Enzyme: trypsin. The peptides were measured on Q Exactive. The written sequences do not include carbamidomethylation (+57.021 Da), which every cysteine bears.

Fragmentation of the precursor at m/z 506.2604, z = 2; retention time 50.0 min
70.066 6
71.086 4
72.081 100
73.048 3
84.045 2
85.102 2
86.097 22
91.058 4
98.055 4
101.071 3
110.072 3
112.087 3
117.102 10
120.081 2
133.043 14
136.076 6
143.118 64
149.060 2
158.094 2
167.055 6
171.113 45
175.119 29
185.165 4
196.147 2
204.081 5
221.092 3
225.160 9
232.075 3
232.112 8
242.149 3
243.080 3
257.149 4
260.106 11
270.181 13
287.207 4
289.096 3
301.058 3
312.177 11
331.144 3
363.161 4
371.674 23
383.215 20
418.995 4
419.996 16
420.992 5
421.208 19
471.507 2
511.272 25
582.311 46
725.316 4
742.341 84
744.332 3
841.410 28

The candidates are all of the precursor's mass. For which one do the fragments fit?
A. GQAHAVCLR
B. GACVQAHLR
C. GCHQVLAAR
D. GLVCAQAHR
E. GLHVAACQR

Selected: D, GLVCAQAHR. Matched b and y ions by option: 1 for A, 2 for B, 1 for C, 11 for D and 4 for E.

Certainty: 99%
Annotated peaks:
72.081 imm(V)
84.045 imm(Q-17)
86.097 imm(L/I)
101.071 imm(Q)
110.072 imm(H)
112.087 imm(R-17)
133.043 imm(C(cam))
143.118 a2
158.094 y1-17
171.113 b2
175.119 y1
204.081 int. CA-28
232.075 int. CA
232.112 int. VC-28
260.106 int. VC
270.181 b3
312.177 y2
331.144 int. VCA
363.161 y6-17^2+
371.674 y6^2+
383.215 y3
421.208 y7^2+
511.272 y4
582.311 y5
725.316 y6-17
742.341 y6
841.410 y7